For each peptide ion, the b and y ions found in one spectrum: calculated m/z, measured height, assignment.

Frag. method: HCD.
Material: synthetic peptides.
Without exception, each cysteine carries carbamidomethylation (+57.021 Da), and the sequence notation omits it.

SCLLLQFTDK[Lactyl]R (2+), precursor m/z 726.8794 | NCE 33
979.521 = 100 (y7)
866.437 = 64 (y6)
375.235 = 56 (y2)
1092.605 = 50 (y8)
738.378 = 46 (y5)
1205.689 = 27 (y9)
175.119 = 26 (y1)
591.310 = 15 (y4)
490.262 = 6 (y3)
490.264 = 6 (y7 2+)
587.322 = 1 (b5)

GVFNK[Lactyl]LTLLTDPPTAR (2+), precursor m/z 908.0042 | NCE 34
541.309 = 100 (y5)
175.119 = 13 (y1)
1084.600 = 13 (y10)
1197.684 = 9 (y11)
870.468 = 8 (y8)
983.552 = 7 (y9)
618.325 = 5 (b5)
418.208 = 4 (b4)
757.384 = 4 (y7)
686.380 = 3 (b12 2+)
246.156 = 3 (y2)
1397.800 = 3 (y12)
157.097 = 2 (b2)
444.257 = 1 (y4)

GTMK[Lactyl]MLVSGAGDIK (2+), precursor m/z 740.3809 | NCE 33
647.336 = 100 (y7)
990.529 = 98 (y10)
859.488 = 83 (y9)
746.404 = 66 (y8)
260.197 = 37 (y2)
560.304 = 35 (y6)
1190.645 = 32 (y11)
147.113 = 25 (y1)
432.245 = 22 (y4)
490.233 = 18 (b4)
503.282 = 12 (y5)
375.224 = 9 (y3)
621.273 = 7 (b5)
661.346 = 5 (y12 2+)
159.076 = 5 (b2)
1321.685 = 5 (y12)
290.117 = 5 (b3)
595.826 = 4 (y11 2+)

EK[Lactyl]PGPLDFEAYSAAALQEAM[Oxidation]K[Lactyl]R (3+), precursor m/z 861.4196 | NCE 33
330.166 = 100 (b2)
850.409 = 91 (y6)
963.493 = 81 (y7)
722.350 = 69 (y5)
809.404 = 67 (b7)
1156.552 = 61 (b10)
1034.530 = 58 (y8)
175.119 = 54 (y1)
1105.567 = 53 (y9)
543.261 = 53 (b9 2+)
956.472 = 42 (b8)
375.235 = 40 (y2)
593.308 = 38 (y4)
1263.636 = 36 (y11)
1085.515 = 34 (b9)
1176.604 = 33 (y10)
1319.615 = 33 (b11)
694.377 = 28 (b6)
553.287 = 26 (y9 2+)
660.311 = 20 (b11 2+)
522.270 = 19 (y3)

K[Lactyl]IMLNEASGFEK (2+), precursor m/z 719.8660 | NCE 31
1125.525 = 100 (y10)
314.207 = 97 (b2)
445.248 = 63 (b3)
638.314 = 54 (y6)
881.400 = 47 (y8)
994.484 = 42 (y9)
147.113 = 34 (y1)
567.277 = 29 (y5)
276.155 = 24 (y2)
480.245 = 18 (y4)
480.247 = 18 (b8 2+)
767.357 = 10 (y7)
1238.609 = 10 (y11)
563.266 = 5 (y10 2+)
672.375 = 3 (b5)
558.332 = 2 (b4)
959.487 = 2 (b8)
872.455 = 1 (b7)
1292.619 = 1 (b11)

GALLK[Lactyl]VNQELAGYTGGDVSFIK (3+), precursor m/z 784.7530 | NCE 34
822.436 = 100 (y8)
923.483 = 75 (y9)
242.150 = 70 (b3)
1143.568 = 58 (y11)
147.113 = 53 (y1)
1025.563 = 43 (b9)
1214.605 = 41 (y12)
555.350 = 39 (b5)
768.461 = 38 (b7)
765.414 = 36 (y7)
1086.547 = 33 (y10)
654.419 = 33 (b6)
494.297 = 29 (y4)
355.234 = 29 (b4)
260.197 = 22 (y2)
407.265 = 20 (y3)
593.366 = 18 (y5)
204.136 = 15 (y3 2+)
129.066 = 14 (b2)
896.520 = 10 (b8)

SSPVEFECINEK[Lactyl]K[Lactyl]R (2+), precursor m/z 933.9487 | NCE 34
818.437 = 100 (y5)
175.119 = 55 (y1)
931.521 = 44 (y6)
575.351 = 41 (y3)
704.394 = 33 (y4)
375.235 = 29 (y2)
272.124 = 19 (b3)
371.193 = 17 (b4)
500.235 = 15 (b5)
846.893 = 11 (b13 2+)

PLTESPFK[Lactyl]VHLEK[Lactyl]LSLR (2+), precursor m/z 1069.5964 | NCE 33
1610.927 = 100 (y12)
1067.621 = 93 (y8)
1166.689 = 66 (y9)
175.119 = 52 (y1)
930.562 = 51 (y7)
211.144 = 42 (b2)
288.203 = 39 (y2)
805.967 = 32 (y12 2+)
688.435 = 27 (y5)
817.478 = 25 (y6)
964.528 = 24 (y15 2+)
1697.958 = 24 (y13)
1366.805 = 22 (y10)
528.266 = 20 (b5)
312.192 = 19 (b3)
849.483 = 17 (y13 2+)

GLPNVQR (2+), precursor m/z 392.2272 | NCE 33
516.289 = 100 (y4)
613.342 = 98 (y5)
175.119 = 47 (y1)
307.174 = 39 (y5 2+)
402.246 = 36 (y3)
303.178 = 15 (y2)
171.113 = 8 (b2)
268.166 = 1 (b3)

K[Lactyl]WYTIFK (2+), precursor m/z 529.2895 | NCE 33
671.376 = 100 (y5)
294.181 = 89 (y2)
857.456 = 63 (y6)
147.113 = 51 (y1)
387.203 = 48 (b2)
508.313 = 31 (y4)
407.265 = 26 (y3)
550.266 = 19 (b3)
651.314 = 13 (b4)
764.398 = 4 (b5)

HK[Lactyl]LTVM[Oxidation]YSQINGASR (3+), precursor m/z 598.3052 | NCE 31
504.252 = 100 (y5)
617.337 = 83 (y6)
745.395 = 74 (y7)
798.418 = 66 (b6)
651.382 = 55 (b5)
832.427 = 53 (y8)
390.210 = 49 (y4)
175.119 = 36 (y1)
399.713 = 34 (b6 2+)
338.182 = 31 (b2)
728.367 = 25 (y13 2+)
995.490 = 24 (y9)
552.314 = 18 (b4)
451.266 = 16 (b3)
326.195 = 15 (b5 2+)
524.760 = 10 (b8 2+)
262.151 = 10 (y2)
961.481 = 10 (b7)
481.244 = 7 (b7 2+)
1176.572 = 6 (b9)
1048.513 = 4 (b8)
645.332 = 4 (b10 2+)
333.188 = 2 (y3)
730.864 = 2 (b12 2+)
1142.526 = 2 (y10)
252.630 = 2 (y5 2+)
766.382 = 1 (b13 2+)
276.661 = 1 (b4 2+)

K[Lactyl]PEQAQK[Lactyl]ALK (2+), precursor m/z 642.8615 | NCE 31
626.314 = 100 (b5)
147.113 = 85 (y1)
260.197 = 27 (y2)
531.350 = 23 (y4)
298.176 = 20 (b2)
427.219 = 18 (b3)
542.803 = 16 (y9 2+)
659.409 = 13 (y5)
858.504 = 13 (y7)
555.277 = 12 (b4)
730.446 = 11 (y6)
331.234 = 10 (y3)
1084.600 = 7 (y9)
987.547 = 7 (y8)
754.373 = 4 (b6)

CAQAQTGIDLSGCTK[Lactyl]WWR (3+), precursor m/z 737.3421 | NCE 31
175.119 = 100 (y1)
547.278 = 70 (y3)
361.198 = 40 (y2)
848.441 = 40 (y5)
1065.493 = 36 (y7)
747.394 = 35 (y4)
717.298 = 10 (b7)
826.398 = 7 (y13 2+)
504.740 = 6 (y6 2+)
690.822 = 5 (y10 2+)
1145.526 = 5 (b11)
1550.742 = 4 (y12)
1008.472 = 2 (y6)
747.364 = 2 (y11 2+)
232.075 = 2 (b2)
1380.636 = 1 (y10)
830.383 = 1 (b8)
1651.790 = 1 (y13)

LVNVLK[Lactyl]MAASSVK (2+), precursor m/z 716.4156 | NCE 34
1006.560 = 100 (y9)
893.476 = 87 (y8)
327.203 = 81 (b3)
693.360 = 60 (y7)
1219.672 = 48 (y11)
213.160 = 39 (b2)
562.320 = 31 (y6)
1105.629 = 22 (y10)
147.113 = 20 (y1)
491.282 = 20 (y5)
420.245 = 20 (y4)
426.271 = 19 (b4)
333.213 = 10 (y3)
246.181 = 7 (y2)
539.355 = 7 (b5)
503.784 = 7 (y9 2+)
1318.740 = 5 (y12)
739.471 = 4 (b6)